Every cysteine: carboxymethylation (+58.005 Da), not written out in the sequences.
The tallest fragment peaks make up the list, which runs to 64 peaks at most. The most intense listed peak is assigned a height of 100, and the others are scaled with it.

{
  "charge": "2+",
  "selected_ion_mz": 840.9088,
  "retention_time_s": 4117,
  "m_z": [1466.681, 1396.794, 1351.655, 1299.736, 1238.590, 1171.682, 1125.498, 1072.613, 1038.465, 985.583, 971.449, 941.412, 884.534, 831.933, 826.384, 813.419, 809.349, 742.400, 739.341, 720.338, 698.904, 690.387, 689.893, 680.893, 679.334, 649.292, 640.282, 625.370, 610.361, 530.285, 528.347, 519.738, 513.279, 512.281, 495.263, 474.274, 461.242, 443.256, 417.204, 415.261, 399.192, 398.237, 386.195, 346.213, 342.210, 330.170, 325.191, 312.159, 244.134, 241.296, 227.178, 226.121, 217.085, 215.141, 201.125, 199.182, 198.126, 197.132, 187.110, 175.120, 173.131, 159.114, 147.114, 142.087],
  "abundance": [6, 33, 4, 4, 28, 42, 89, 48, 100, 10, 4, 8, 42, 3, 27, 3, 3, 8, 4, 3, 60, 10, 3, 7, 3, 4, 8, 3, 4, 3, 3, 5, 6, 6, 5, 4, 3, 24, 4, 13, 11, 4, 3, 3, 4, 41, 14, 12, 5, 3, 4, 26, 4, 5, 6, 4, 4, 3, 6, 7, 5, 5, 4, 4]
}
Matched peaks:
  175.12 y1 +R
  640.28 y5
  739.34 y6 +V
  826.38 y7 +S
  941.41 y8 +D
  1038.47 y9 +P
  519.74 y9++
  1125.50 y10 +S
  1238.59 y11 +L
  1351.66 y12 +L
  1466.68 y13 +D
  215.14 b2 +IT
  330.17 b3 +D
  443.26 b4 +L
  809.35 y7-NH3
  197.13 b2-H2O
  312.16 b3-H2O
  625.37 b6-H2O
  415.26 a4
  159.11 int(SV-CO)
  173.13 int(LS-CO)
  187.11 int(SV)
  199.18 int(LL-CO)
  201.13 int(LS)
  217.09 int(TD)
  227.18 int(LL)
  399.19 int(PDSV)
Candidate: ITDLLSPDSVNSM(+31.99)TR (highly likely)
Modifications: dioxidation on M13
Monoisotopic mass: 1679.8036 Da
Precursor error: -0.3 ppm
Share of listed intensity explained: 52%
Backbone bonds with an ion: 10 of 14
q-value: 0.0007
Residues the ladder does not order: I1-T2, N11-T14

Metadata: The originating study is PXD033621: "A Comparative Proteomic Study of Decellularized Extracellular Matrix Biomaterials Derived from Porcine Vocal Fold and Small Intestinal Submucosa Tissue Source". In terms of species, the sample is from Sus scrofa. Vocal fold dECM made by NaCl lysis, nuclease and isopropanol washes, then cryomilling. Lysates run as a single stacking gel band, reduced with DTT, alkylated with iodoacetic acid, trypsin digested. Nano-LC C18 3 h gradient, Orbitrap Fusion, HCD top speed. The sample: material: small intestinal submucosa; treatment: decellularized (commercial). The peptides result from digestion with trypsin. Data were collected on Orbitrap Fusion.